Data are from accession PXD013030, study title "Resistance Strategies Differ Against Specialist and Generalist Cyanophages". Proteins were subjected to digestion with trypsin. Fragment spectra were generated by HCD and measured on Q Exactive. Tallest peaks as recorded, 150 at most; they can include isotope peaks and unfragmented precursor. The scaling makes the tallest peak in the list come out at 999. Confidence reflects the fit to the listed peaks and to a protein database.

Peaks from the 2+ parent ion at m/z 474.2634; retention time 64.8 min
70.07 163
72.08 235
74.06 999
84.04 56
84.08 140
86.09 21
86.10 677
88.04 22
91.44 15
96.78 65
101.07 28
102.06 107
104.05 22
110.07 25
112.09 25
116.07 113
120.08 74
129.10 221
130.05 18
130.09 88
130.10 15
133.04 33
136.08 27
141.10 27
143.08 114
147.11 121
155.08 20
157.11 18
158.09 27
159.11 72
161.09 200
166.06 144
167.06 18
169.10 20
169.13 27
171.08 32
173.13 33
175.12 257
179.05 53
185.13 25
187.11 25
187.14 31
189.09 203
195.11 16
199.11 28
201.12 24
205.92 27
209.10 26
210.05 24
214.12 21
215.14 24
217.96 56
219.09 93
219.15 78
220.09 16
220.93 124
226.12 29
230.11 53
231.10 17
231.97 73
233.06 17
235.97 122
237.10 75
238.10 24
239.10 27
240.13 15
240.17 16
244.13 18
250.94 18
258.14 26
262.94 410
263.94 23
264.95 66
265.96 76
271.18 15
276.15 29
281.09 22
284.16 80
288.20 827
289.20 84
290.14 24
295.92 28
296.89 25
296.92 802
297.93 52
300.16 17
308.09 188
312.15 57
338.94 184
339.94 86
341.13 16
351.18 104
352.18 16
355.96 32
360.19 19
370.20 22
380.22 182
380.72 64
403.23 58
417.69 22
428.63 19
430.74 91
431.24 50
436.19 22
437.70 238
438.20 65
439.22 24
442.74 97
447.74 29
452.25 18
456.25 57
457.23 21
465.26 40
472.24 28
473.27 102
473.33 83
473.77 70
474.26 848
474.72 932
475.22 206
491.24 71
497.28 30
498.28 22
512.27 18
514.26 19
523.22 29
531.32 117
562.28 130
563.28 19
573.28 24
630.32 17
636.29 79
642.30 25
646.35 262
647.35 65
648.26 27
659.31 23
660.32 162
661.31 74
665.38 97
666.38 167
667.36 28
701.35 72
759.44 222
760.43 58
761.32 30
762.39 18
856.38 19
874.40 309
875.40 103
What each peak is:
immonium T: 74.06
immonium K-NH3: 84.08
immonium L/I: 86.10
immonium D: 88.04
immonium R-NH3: 112.09
y1-H2O: 157.11
y1-NH3: 158.09
a2: 161.09
b2-H2O: 171.08
y1: 175.12
b2: 189.09
y2-NH3: 271.18
b3-H2O: 284.16
y2: 288.20
y2 isotope: 289.20
y6++: 380.22
y6++ isotope: 380.72
y3: 403.23
y7++: 430.74
y7++ isotope: 431.24
parent-H2O++: 465.26
LDKD internal: 472.24
parent++: 474.26
y4: 531.32
b6-H2O: 642.30
y5: 646.35
b6: 660.32
y6: 759.44
What it could be:
- STLDKDLR - 99%
Mods: none; Intensity explained: 39%; Backbone bonds with an ion: 7 of 7; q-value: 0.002; Measured neutral mass: 946.512 Da; Stretches of unproven order: none